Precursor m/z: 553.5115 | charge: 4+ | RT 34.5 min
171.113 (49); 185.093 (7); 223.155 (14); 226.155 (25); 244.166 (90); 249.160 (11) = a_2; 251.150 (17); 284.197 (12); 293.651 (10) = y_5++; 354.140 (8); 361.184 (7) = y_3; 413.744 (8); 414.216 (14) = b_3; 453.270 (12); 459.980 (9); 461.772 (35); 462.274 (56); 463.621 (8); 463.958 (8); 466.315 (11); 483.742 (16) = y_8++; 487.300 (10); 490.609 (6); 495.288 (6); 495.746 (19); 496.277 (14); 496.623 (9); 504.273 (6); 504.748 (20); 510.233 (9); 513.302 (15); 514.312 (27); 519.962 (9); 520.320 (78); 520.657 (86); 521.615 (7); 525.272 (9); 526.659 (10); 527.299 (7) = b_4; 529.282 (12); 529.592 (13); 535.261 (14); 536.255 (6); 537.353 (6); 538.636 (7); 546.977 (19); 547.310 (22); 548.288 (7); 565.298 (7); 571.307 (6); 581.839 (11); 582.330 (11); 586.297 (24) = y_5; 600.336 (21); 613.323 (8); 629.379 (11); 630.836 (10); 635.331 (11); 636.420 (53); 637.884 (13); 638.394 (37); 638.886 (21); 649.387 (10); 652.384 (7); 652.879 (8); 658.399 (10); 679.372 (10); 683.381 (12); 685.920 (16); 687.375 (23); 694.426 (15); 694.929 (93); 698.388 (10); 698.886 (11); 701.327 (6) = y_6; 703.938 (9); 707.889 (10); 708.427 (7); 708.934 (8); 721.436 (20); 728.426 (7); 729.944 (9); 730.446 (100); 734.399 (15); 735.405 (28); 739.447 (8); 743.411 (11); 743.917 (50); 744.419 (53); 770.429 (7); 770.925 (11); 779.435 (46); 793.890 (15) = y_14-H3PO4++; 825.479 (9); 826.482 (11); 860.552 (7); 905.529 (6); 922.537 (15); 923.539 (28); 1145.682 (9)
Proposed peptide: YIHLPEES(ph)PVHKDPQGER
Confidence: highly likely
Formula: C94H144N27O33P
Monoisotopic mass: 2210.0157 Da
Matched intensity: 6%
Taxon: Mus musculus

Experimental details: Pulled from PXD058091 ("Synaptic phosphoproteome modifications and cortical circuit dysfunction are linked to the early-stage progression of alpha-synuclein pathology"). Species of origin: Mus musculus. Sample conditions: strain: C57; material: sensorimotor cortex homogenate; treatment: monomeric alpha-synuclein (control); time: 3 months post-injection; extract: phosphopeptide enrichment (PolyMAC). The protease used was trypsin. Instrument: Orbitrap Fusion Lumos, HCD.